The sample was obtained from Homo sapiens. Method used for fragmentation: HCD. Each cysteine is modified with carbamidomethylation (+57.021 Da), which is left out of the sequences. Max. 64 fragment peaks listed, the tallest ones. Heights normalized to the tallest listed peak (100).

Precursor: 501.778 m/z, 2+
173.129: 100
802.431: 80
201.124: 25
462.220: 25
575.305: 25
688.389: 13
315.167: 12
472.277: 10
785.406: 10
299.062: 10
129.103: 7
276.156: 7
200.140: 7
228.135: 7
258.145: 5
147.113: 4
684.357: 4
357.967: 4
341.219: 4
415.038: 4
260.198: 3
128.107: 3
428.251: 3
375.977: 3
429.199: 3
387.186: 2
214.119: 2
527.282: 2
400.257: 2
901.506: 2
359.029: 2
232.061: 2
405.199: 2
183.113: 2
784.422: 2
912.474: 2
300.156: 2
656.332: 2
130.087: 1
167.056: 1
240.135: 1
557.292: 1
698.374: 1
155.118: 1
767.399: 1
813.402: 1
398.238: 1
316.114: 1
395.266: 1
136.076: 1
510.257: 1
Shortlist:
- TVNLLGEEK (prob. 0.99)
Monoisotopic mass: 1001.5393 Da
Explained intensity: 85%
Organism: Homo sapiens
Precursor neutral mass: 1001.541 Da
Fragment matches:
147.113: y1 +K
276.156: y2 +E
405.199: y3 +E
462.220: y4 +G
575.305: y5 +L
688.389: y6 +L
802.431: y7 +N
901.506: y8 +V
201.124: b2 +TV
315.167: b3 +N
428.251: b4 +L
129.103: y1-H2O
130.087: y1-NH3
258.145: y2-H2O
387.186: y3-H2O
557.292: y5-H2O
784.422: y7-H2O
785.406: y7-NH3
183.113: b2-H2O
173.129: a2
400.257: a4
200.140: internal NL-CO
214.119: internal VN
228.135: internal NL
300.156: internal LGE
316.114: internal GEE
341.219: internal NLL
398.238: internal NLLG
429.199: internal LGEE